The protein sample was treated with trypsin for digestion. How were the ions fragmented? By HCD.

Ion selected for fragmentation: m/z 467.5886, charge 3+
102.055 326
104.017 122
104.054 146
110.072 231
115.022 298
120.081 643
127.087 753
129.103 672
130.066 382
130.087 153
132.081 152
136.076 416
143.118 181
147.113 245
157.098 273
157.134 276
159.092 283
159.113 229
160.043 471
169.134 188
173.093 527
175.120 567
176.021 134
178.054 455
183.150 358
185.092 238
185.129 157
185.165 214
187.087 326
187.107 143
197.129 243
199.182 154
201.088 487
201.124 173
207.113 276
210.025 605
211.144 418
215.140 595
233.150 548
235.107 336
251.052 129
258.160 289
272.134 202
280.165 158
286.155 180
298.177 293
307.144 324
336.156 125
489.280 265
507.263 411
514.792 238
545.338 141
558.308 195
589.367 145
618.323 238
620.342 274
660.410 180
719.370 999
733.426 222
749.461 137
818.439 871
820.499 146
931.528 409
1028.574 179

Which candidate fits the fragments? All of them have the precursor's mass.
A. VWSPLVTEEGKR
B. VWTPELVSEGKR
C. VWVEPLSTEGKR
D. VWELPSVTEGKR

A = VWSPLVTEEGKR. The matched b and y ions number 10 for A, 4 for B, 4 for C and 4 for D.

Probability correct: 99%
Peak assignments: E immonium at 102.055, W immonium at 159.092, y1 at 175.120, a2 at 258.160, internal SPL-H2O at 280.165, b2 at 286.155, internal SPL at 298.177, y4 at 489.280, y9^2 at 514.792, y10^2 at 558.308, y5 at 618.323, y6 at 719.370, y7 at 818.439, y8 at 931.528, y9 at 1028.574